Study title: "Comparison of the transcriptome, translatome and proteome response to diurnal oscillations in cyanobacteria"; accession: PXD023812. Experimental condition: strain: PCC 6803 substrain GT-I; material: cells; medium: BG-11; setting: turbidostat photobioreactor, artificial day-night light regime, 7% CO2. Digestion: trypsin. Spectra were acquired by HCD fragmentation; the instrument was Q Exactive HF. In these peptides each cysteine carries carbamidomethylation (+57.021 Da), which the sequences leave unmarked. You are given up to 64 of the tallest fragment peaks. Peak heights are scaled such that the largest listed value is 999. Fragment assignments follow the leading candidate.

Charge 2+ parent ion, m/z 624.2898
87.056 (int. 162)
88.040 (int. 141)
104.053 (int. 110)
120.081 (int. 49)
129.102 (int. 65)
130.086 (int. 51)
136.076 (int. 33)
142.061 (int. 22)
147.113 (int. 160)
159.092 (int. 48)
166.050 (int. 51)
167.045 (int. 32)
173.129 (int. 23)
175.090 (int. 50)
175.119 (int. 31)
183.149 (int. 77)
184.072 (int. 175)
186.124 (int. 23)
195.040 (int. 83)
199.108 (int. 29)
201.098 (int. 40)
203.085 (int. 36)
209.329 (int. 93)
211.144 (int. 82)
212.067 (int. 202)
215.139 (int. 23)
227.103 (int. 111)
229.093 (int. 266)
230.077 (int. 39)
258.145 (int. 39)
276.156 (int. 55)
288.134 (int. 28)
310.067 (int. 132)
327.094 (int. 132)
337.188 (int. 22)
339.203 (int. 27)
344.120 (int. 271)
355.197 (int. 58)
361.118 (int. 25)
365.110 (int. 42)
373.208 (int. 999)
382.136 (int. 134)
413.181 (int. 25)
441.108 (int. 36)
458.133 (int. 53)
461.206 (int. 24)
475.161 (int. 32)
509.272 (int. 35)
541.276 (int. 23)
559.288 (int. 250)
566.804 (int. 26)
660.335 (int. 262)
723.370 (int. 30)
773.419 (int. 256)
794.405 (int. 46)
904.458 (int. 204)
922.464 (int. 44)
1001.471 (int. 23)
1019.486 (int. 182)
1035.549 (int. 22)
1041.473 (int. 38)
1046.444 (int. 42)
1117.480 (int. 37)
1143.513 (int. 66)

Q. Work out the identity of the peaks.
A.
y1: 147.11
y2: 276.16
y3: 373.21
y4: 559.29
y5: 660.34
y6: 773.42
y7: 904.46
y8: 1019.49
b2: 229.09
b3: 344.12
b4: 475.16
y1-H2O: 129.10
y1-NH3: 130.09
y2-H2O: 258.15
y3-H2O: 355.20
y4-H2O: 541.28
y8-H2O: 1001.47
b2-NH3: 212.07
b3-NH3: 327.09
b4-NH3: 458.13
a1: 87.06
a2: 201.10
internal PE-CO: 199.11
internal LT: 215.14
internal PE: 227.10
internal ND: 230.08
internal TW: 288.13
internal NDM: 361.12
internal WPE: 413.18
internal DMLT: 461.21
imm D: 88.04
imm M: 104.05
imm W: 159.09

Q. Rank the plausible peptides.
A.
1. NNDMLTWPEK: 99%
Likely co-fragmented peptide: LPIQAVDGSAFK, 2+, precursor 623.35. Ions: b2 211.14, y5 509.27, y7 723.37, y8 794.41, y9 922.46, y10 1035.55